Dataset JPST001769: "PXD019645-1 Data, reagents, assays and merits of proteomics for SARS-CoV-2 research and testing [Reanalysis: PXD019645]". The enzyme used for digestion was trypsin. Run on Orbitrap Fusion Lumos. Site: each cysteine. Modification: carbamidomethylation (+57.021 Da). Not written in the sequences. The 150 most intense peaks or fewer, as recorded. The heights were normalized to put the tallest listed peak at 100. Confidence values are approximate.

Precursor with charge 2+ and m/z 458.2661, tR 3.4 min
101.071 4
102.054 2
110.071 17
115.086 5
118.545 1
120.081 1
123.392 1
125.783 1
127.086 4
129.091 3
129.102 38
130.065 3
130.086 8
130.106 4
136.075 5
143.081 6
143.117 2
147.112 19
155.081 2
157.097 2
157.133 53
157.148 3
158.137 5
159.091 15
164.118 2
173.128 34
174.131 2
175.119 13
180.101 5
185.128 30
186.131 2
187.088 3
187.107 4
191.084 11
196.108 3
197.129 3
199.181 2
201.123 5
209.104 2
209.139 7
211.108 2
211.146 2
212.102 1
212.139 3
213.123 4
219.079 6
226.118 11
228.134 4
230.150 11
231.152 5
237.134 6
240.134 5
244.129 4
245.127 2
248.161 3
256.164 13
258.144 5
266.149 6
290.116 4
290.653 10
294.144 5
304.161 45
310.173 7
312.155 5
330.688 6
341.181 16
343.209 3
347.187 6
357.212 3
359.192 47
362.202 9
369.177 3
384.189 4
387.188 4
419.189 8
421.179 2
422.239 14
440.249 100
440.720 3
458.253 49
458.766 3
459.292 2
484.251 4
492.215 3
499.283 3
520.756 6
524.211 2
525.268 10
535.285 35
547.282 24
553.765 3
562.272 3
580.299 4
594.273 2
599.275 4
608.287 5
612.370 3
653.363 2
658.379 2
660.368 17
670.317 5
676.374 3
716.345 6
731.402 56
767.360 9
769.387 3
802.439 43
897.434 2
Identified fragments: 175.119: y1, 304.161: y2, 419.189: y3, 547.282: y4, 660.368: y5, 330.688: y5++, 731.402: y6, 802.439: y7, 185.128: b2, 256.164: b3, 612.370: b6, 362.202: b7-H2O++, 157.133: a2, 357.212: internal LKD, 102.054: imm. E, 158.137: a2 isotope, 186.131: b2 isotope
Possible peptides: {"LAALKDER": "high, 99%"}
Molecular formula: C39H70N12O13; Theoretical neutral mass: 914.5185 Da; Neutral mass: 914.518 Da; Order not fixed by the main ion series: none